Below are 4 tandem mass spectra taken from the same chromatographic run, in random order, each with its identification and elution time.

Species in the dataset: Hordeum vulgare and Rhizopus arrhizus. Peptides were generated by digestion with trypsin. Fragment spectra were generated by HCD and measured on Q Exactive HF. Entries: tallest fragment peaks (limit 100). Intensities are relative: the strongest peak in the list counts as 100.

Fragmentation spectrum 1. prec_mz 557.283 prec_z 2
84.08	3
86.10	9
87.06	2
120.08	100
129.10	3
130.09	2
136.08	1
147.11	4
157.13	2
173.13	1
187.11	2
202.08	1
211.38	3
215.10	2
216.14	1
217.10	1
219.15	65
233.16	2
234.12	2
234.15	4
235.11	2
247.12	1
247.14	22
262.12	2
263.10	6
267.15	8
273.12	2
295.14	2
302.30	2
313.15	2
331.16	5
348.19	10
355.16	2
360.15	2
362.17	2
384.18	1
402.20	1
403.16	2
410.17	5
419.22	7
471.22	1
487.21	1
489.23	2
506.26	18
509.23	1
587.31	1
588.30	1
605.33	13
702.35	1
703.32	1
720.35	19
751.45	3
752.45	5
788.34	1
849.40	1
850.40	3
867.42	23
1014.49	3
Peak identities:
147.11	y1 +K
234.15	y2 +S
348.19	y3 +N
419.22	y4 +A
506.26	y5 +S
605.33	y6 +V
720.35	y7 +D
867.42	y8 +F
1014.49	y9 +F
247.14	b2 +VF
509.23	b4 +FD
129.10	y1-H2O
130.09	y1-NH3
216.14	y2-H2O
331.16	y3-NH3
402.20	y4-NH3
489.23	y5-NH3
587.31	y6-H2O
588.30	y6-NH3
849.40	y8-H2O
850.40	y8-NH3
219.15	a2
187.11	int. VS
202.08	int. NS
215.10	int. DV
235.11	int. FD-CO
263.10	int. FD
267.15	int. FF-CO
273.12	int. SAN
295.14	int. FF
360.15	int. SANS
362.17	int. FDV
410.17	int. FFD
84.08	immonium K-NH3
87.06	immonium N
120.08	immonium F
Leading candidate: VFFDVSANSK
Reliability: 99%
Elution time: 30.5 minutes

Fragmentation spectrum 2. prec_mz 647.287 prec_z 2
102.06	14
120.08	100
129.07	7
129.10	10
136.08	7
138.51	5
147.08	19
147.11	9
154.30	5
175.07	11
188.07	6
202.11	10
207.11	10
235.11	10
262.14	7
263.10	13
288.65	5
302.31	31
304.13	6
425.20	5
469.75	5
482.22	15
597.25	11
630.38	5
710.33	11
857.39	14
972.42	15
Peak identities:
147.11	y1 +K
262.14	y2 +D
425.20	y3 +Y
482.22	y4 +G
597.25	y5 +D
710.33	y6 +I
857.39	y7 +F
972.42	y8 +D
175.07	b2 +SS
129.10	y1-H2O
304.13	b3-H2O
147.08	a2
207.11	int. SF-CO
235.11	int. SF
263.10	int. FD
120.08	immonium F
136.08	immonium Y
Leading candidate: SSFDFIDGYDK
Reliability: 99%
Elution time: 40.8 minutes

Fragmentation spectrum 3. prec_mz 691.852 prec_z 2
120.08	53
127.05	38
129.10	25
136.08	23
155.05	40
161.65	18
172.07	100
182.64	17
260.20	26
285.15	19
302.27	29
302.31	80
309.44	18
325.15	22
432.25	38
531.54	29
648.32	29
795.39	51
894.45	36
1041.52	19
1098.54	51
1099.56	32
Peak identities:
260.20	y2 +LK
432.25	y4 +GD
648.32	y6 +TN[Deamidated]
795.39	y7 +F
894.45	y8 +V
1041.52	y9 +F
1098.54	y10 +G
172.07	b2 +GN
285.15	b3 +I
129.10	y1-H2O
155.05	b2-NH3
325.15	b4-NH3
120.08	immonium F
Leading candidate: GNIGFVFTN[Deamidated]GDLK
Reliability: 98%
Elution time: 43.3 minutes

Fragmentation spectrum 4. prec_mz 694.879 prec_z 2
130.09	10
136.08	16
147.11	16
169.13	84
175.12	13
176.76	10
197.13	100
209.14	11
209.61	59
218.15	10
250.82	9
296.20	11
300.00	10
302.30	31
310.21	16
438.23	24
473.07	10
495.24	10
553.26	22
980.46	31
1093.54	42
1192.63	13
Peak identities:
147.11	y1 +K
218.15	y2 +A
438.23	y4 +GY
553.26	y5 +N[Deamidated]
980.46	y9
1093.54	y10 +I
1192.63	y11 +V
197.13	b2 +VP
296.20	b3 +V
130.09	y1-NH3
169.13	a2
310.21	int. PVI
136.08	immonium Y
Leading candidate: VPVIDALQN[Deamidated]GYAK
Reliability: 90%
Elution time: 35.8 minutes